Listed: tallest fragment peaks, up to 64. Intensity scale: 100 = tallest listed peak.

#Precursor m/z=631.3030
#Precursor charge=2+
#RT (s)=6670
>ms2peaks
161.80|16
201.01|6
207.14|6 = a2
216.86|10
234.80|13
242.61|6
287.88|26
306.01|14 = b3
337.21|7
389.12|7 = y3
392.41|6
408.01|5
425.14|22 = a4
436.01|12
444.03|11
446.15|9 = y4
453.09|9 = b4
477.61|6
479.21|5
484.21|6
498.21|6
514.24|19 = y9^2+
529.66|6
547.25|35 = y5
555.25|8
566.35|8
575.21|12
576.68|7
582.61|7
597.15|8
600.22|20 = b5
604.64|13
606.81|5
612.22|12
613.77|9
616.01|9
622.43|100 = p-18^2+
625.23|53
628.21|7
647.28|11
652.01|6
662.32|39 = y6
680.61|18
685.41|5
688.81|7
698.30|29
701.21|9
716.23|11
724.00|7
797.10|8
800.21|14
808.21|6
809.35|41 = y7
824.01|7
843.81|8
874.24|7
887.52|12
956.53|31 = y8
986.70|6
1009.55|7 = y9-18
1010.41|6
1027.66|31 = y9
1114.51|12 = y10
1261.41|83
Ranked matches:
1. FSAFFDTGLEK: 99%
Chemical formula: C60H84N12O18
Matched intensity: 42%
Cleavages seen: 8 of 10
From protein: Isochorismatase (TOL2_C38210, K0NSK4)
Species: Desulfobacula toluolica

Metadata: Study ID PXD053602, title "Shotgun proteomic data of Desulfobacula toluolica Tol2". Species of origin: Desulfobacula toluolica Tol2. The study compares proteomes of the sulfate-reducing bacterium Desulfobacula toluolica Tol2 grown on different organic substrates, as part of a comparative proteogenomic analysis of six Desulfobacteraceae members. Soluble proteins were analysed by gel-free shotgun proteomics for each substrate condition. Sample details: strain: Tol2; material: cells. Proteins were digested with trypsin. Mass spectrometer used: Bruker Daltonics amaZon series. Fragment tolerance: 0.5 m/z.